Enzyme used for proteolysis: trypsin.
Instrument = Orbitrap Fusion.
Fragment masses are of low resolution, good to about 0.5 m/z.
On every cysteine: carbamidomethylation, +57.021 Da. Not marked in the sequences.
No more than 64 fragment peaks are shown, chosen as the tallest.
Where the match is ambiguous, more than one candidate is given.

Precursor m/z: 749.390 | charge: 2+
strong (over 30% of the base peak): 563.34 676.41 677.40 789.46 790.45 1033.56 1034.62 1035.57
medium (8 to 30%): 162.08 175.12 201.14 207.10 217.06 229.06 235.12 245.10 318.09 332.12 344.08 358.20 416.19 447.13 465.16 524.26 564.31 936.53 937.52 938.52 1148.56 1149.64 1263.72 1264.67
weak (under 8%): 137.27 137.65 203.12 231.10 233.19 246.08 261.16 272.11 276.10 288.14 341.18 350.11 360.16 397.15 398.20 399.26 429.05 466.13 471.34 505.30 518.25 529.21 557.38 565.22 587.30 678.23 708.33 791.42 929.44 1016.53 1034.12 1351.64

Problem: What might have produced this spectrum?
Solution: {"FSDDPFLLFQLR": 0.99}

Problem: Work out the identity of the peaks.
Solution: 1033.56 -> y8+; 563.34 -> y4+; 676.41 -> y5+; 789.46 -> y6+; 936.53 -> y7+; 207.10 -> a2+; 217.06 -> b2-H2O+; 416.19 -> y3+; 235.12 -> b2+; 564.31 -> y4+ M+1; 175.12 -> y1+; 447.13 -> b4-H2O+; 1148.56 -> y9+; 332.12 -> b3-H2O+; 465.16 -> b4+; 1263.72 -> y10+; 1016.53 -> y8-NH3+; 350.11 -> b3+; 288.14 -> y2+; 399.26 -> y3-NH3+

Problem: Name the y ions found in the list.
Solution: y1, y2, y3, y4, y5, y6, y7, y8, y9 and y10.

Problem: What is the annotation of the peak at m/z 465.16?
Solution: m/z 465.16 corresponds to b4+, i.e. the first 4 residues (FSDD), charge 1+.